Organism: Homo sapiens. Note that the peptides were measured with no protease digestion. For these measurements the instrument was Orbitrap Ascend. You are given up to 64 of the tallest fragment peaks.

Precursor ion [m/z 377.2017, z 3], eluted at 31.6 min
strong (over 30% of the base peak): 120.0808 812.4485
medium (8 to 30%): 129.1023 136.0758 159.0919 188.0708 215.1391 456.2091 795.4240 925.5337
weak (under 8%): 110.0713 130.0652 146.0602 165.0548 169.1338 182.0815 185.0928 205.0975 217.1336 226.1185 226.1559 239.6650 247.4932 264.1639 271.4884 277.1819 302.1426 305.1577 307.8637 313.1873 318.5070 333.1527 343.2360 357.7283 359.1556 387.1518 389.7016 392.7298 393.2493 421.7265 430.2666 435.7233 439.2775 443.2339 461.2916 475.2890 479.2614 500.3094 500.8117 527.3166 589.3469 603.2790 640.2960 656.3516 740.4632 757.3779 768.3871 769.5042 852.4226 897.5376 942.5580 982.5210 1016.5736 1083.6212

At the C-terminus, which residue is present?
Valine [V].

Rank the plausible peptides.
FPKDDPSKPV [high]

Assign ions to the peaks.
215.1391 y2 +PV; 343.2360 y3 +K; 430.2666 y4 +S; 527.3166 y5 +P; 264.1639 y5(2+); 757.3779 y7 +DD; 443.2339 y8(2+) +K; 982.5210 y9 +P; 603.2790 b5; 302.1426 b5(2+); 217.1336 a2; 120.0808 immonium F

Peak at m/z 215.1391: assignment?
For m/z 215.1391, the assignment is y2: the last 2 residues (PV), charge 1+.